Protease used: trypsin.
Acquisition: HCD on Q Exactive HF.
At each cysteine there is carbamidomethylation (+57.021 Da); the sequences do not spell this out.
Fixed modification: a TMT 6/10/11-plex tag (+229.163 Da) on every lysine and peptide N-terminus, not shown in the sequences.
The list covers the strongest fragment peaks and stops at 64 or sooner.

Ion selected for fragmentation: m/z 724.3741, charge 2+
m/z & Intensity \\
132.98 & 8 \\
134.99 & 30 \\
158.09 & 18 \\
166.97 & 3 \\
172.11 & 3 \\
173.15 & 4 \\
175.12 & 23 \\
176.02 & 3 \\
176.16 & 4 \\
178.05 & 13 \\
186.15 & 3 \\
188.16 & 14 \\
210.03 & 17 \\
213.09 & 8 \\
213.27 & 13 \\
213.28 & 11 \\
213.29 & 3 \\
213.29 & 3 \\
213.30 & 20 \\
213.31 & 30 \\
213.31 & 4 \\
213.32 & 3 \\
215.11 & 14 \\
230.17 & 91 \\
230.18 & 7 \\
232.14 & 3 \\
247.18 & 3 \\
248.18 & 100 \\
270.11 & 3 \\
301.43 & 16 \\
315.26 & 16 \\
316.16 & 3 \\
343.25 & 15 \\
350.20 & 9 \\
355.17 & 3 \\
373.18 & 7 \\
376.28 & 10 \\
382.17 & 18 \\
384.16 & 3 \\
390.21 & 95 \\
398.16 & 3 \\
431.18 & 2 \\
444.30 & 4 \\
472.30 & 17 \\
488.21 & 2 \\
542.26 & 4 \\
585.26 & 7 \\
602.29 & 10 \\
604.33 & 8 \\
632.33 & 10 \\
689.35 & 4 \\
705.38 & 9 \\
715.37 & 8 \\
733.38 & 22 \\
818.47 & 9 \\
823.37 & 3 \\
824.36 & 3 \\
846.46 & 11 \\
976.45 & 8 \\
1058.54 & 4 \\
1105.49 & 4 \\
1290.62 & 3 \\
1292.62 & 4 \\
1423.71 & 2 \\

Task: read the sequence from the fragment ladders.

Converting the precursor at m/z 724.3741 (2+) to neutral mass gives 1446.734 Da.

y series | from C-terminus | start H2O + H+ (19.018):
y1 175.12: +156.10 = R
y2 232.14: +57.02 = G
y4 390.21: +158.07 = perhaps A + S, or G + T (order unknown)
y6 602.29: +212.08 = perhaps D + P (order unknown)
y7 715.37: +113.08 = L/I
y9 976.45: +261.08 = perhaps C(+57.02) + T, or M(+15.99) + N (order unknown)
y10 1105.49: +129.04 = E
How far from the last y ion to MH+? 342.25 = L/I with the terminal +229.16

Starting from a proton (1.007), the b series reads from the N-terminus:
b1 343.25: +342.24 = L/I with the terminal +229.16
b2 472.30: +129.05 = E
b3 632.33: +160.03 = C(+57.02)
b4 733.38: +101.05 = T
b5 846.46: +113.08 = L/I
b7 1058.54: +212.08 = perhaps D + P (order unknown)

Sequence with mass gaps: LECTL<212.08><158.07>GR. Read L as L or I.

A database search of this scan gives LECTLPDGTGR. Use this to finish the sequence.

212.08 Da is PD, whose residues add up to 212.080.
158.07 Da is GT, whose residues add up to 158.069.
The whole peptide comes to 1446.734 Da, against 1446.734 measured.

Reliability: confident
Ions assigned: y4 at 390.21, tag ion at 230.17, y1 at 175.12, b4 at 733.38, y1-17 at 158.09, b2 at 472.30, a1 at 315.26, b1 at 343.25, y2-17 at 215.11, b5 at 846.46, b3 at 632.33, y6 at 602.29, a4 at 705.38, a5 at 818.47, y7 at 715.37, a3 at 604.33, y9 at 976.45, y6-17 at 585.26, y4-17 at 373.18, b7 at 1058.54, a2 at 444.30, y10 at 1105.49, int. PDG at 270.11, y2 at 232.14, y3-17 at 316.16, y5-17 at 488.21